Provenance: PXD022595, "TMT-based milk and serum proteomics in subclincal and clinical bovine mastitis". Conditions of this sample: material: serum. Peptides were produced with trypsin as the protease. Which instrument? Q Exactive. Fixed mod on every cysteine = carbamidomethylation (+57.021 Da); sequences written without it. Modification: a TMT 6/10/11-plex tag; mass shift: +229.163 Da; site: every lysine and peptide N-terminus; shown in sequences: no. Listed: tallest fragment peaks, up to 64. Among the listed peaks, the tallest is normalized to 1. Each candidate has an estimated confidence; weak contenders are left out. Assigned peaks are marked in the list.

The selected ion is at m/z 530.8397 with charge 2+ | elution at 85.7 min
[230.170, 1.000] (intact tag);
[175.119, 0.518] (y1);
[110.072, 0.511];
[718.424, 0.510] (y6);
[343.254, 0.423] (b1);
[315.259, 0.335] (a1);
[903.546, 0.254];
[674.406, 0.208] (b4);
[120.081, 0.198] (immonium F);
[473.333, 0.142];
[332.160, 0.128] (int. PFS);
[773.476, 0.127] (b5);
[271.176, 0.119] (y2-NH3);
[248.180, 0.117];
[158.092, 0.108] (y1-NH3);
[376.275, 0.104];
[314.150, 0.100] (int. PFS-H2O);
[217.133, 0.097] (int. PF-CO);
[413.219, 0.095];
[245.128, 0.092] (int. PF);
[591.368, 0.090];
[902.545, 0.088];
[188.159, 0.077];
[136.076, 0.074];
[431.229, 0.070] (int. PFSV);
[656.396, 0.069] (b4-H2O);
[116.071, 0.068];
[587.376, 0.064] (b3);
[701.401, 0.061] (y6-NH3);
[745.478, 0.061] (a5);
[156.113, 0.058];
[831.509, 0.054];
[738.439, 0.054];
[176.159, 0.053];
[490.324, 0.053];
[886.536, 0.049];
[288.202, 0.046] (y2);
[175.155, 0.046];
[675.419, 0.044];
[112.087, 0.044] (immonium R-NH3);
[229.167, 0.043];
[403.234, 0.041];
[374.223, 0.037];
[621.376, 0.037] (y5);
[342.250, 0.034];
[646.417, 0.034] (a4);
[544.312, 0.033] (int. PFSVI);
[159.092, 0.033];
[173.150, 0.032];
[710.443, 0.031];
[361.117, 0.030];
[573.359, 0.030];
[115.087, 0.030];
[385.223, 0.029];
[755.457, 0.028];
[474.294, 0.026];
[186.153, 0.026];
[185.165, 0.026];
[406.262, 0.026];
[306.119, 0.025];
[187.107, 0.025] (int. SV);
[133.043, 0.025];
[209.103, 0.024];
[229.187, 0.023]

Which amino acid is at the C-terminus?
Arginine [R].

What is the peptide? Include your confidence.
LPFSVIR (99%)

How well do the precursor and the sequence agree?
The calculated value is m/z 530.8395, and the resulting error is +0.5 ppm.

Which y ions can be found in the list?
y1, y2, y5 and y6.

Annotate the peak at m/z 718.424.
The ion observed at m/z 718.424 is y6. It represents the last 6 residues (PFSVIR), charge 1+.